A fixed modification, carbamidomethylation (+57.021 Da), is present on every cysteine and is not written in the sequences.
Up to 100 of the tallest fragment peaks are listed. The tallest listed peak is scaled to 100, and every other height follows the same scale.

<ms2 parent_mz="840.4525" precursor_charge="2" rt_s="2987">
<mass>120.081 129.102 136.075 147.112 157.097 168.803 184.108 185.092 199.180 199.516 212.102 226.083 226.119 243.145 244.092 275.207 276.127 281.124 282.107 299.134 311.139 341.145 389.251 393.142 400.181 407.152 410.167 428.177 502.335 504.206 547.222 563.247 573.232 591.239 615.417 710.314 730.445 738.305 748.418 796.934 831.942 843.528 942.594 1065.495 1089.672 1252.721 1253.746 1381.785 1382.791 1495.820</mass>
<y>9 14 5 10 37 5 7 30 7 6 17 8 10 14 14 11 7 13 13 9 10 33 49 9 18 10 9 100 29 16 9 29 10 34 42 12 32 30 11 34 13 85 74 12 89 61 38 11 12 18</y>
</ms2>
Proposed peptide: SPNEYFVLDIINKK
Probability correct: 99%
Modified residues: none; Molecular formula: C78H122N18O23; Theoretical neutral mass: 1678.8930 Da; Mass error: -1.5 ppm; Cleavages seen: 13 of 13; Species: Homo sapiens
Peak labels:
- 147.112: y1 +K
- 275.207: y2 +K
- 389.251: y3 +N
- 502.335: y4 +I
- 615.417: y5 +I
- 730.445: y6 +D
- 843.528: y7 +L
- 942.594: y8 +V
- 1089.672: y9 +F
- 1252.721: y10 +Y
- 1381.785: y11 +E
- 1495.820: y12 +N
- 748.418: y12^2
- 796.934: y13^2 +P
- 185.092: b2 +SP
- 299.134: b3 +N
- 428.177: b4 +E
- 591.239: b5 +Y
- 738.305: b6 +F
- 1065.495: b9 +VLD
- 129.102: y1-18
- 281.124: b3-18
- 282.107: b3-17
- 410.167: b4-18
- 573.232: b5-18
- 157.097: a2
- 400.181: a4
- 563.247: a5
- 710.314: a6
- 831.942: precursor-17^2
- 184.108: internal-PN-28
- 212.102: internal-PN
- 226.083: internal-NE-18
- 243.145: internal-NK
- 244.092: internal-NE
- 311.139: internal-YF
- 341.145: internal-PNE
- 407.152: internal-NEY
- 504.206: internal-PNEY
- 120.081: F immonium
- 136.075: Y immonium
- 1382.791: y11 iso1

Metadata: The biological material was derived from Homo sapiens. How were the ions fragmented? By HCD.